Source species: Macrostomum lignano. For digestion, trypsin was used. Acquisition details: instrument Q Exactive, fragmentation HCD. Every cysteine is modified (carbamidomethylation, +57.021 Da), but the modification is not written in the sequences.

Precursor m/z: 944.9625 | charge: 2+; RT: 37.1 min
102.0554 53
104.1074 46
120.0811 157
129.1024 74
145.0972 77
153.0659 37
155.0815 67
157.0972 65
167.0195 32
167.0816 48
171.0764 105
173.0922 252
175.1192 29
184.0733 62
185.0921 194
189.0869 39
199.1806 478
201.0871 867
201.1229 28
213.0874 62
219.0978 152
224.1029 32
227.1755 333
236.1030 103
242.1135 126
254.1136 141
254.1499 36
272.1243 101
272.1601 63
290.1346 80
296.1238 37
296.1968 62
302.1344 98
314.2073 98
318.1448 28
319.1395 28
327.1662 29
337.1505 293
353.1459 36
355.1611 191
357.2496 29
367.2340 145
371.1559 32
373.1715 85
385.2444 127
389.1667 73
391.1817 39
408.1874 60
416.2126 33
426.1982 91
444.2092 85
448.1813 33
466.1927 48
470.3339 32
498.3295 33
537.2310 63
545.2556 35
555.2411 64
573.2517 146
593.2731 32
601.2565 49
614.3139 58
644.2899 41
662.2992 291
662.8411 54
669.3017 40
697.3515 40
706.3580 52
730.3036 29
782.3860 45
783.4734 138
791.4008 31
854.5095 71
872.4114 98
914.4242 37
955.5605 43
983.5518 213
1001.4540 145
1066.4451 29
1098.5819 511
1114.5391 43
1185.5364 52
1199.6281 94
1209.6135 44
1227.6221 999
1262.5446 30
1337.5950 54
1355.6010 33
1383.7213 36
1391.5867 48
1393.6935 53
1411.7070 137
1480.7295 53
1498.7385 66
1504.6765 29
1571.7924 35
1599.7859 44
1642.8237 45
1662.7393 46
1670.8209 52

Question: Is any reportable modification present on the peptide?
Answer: No, none.

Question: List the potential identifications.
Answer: LLSAIERAEDEPSSTAEA
Confidence in the match: near certain
Other possibilities: none found

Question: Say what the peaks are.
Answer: E immonium at 102.0554 | internal TA-CO at 145.0972 | internal TA-H2O at 155.0815 | internal PS-CO at 157.0972 | internal PS-H2O at 167.0816 | internal ST-H2O at 171.0764 | internal TA at 173.0922 | internal PS at 185.0921 | internal ST at 189.0869 | a2 at 199.1806 | y2-H2O at 201.0871 | internal LS at 201.1229 | y2 at 219.0978 | b2 at 227.1755 | internal LSA-H2O at 254.1499 | y3-H2O at 272.1243 | internal LSA at 272.1601 | y3 at 290.1346 | b3-H2O at 296.1968 | internal TAE at 302.1344 | b3 at 314.2073 | a4 at 357.2496 | b4-H2O at 367.2340 | y4-H2O at 373.1715 | b4 at 385.2444 | internal STAE at 389.1667 | y4 at 391.1817 | internal PSSTA at 444.2092 | a5 at 470.3339 | b5 at 498.3295 | internal PSSTAE at 573.2517 | b11++ at 614.3139 | y7-H2O at 644.2899 | y7 at 662.2992 | b12++ at 662.8411 | b13-H2O++ at 697.3515 | b13++ at 706.3580 | b7 at 783.4734 | b8 at 854.5095 | a9 at 955.5605 | b9 at 983.5518 | b10 at 1098.5819 | a11 at 1199.6281 | b11-H2O at 1209.6135 | b11 at 1227.6221 | y12 at 1262.5446 | y13 at 1391.5867 | b13-H2O at 1393.6935 | b13 at 1411.7070 | b14-H2O at 1480.7295 | b14 at 1498.7385 | y14 at 1504.6765 | a15 at 1571.7924 | b15 at 1599.7859 | a16 at 1642.8237 | y16 at 1662.7393 | b16 at 1670.8209

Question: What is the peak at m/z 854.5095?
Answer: You are looking at b8 at m/z 854.5095, which corresponds to the first 8 residues (LLSAIERA), charge 1+.

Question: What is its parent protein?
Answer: VWFD domain-containing protein (BOX15_Mlig008746g5, A0A267G4B8), residues 2133 to 2150 (other genes whose proteins hold it: 2).

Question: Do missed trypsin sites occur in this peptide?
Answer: The peptide has 1, after R7.

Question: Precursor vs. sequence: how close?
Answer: Compared with the calculated m/z (944.9604), the error amounts to +2.3 ppm.